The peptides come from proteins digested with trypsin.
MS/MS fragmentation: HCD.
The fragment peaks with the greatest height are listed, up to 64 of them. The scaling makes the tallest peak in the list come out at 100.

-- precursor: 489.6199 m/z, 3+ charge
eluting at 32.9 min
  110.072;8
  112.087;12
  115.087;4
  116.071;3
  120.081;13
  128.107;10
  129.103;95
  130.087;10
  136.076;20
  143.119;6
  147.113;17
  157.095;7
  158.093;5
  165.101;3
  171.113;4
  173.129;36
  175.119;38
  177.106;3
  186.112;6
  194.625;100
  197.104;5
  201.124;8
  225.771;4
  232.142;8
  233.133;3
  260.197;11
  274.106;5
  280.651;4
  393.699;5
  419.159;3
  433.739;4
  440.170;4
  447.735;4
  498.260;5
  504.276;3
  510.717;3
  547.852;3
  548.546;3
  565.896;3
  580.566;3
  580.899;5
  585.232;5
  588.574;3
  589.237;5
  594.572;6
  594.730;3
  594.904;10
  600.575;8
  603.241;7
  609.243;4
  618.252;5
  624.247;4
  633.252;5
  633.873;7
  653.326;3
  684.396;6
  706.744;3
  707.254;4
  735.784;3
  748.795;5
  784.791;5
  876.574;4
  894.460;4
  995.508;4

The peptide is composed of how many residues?
Length: 13 residues.

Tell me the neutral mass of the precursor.
Take the m/z, subtract 1.00728, multiply what remains by 3, and you get 1465.838 Da.

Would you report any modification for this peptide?
No, none to report.

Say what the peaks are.
imm. H (110.072); imm. R-NH3 (112.087); imm. F (120.081); y1-H2O (129.103); y1-NH3 (130.087); y1 (147.113); a2 (173.129); b2 (201.124); y2 (260.197); int. TGD (274.106); y9^2 (547.852); y11^2 (633.873); y12^2 (684.396); y7 (876.574)

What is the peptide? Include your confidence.
#1 VTGDAFIRPHLLK, probability 0.99

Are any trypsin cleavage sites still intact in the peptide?
None were missed.

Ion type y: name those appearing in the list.
y1, y2, y7, y9, y11 and y12.

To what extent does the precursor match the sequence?
The error is -1.8 ppm, given a calculated m/z of 489.6208.